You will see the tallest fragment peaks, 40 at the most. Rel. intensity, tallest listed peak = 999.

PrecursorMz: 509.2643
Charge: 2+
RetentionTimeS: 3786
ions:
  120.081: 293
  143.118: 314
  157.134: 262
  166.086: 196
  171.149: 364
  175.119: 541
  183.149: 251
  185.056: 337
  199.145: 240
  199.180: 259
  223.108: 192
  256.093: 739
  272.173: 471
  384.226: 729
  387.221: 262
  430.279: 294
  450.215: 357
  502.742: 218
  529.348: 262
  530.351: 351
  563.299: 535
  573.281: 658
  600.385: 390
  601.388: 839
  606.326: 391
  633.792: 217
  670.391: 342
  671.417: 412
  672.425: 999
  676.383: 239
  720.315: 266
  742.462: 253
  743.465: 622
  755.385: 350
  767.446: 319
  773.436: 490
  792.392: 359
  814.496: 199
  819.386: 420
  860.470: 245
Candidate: VVVM(ox)PWDR, 99%
Modifications: oxidation on M4; Molecular formula: C46H72N12O12S; Calculated monoisotopic mass: 1016.5113 Da; Explained intensity: 18%; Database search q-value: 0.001; Source protein: ESX-1 secretion-associated protein EspI (espI, P9WJC5); Species: Mycobacterium tuberculosis; Order not shown by the fragments: P5-D7
Peak identities: a2+ at 171.149; y1+ at 175.119; b2+ at 199.145; y4+ at 573.281; y5+ at 720.315; y6-CH4SO+ at 755.385; y6+ at 819.386

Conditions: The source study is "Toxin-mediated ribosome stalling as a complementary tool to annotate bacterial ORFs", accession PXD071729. Organism(s): Mycobacterium tuberculosis H37Rv. The protease here was trypsin. Acquisition instrument: Orbitrap Eclipse.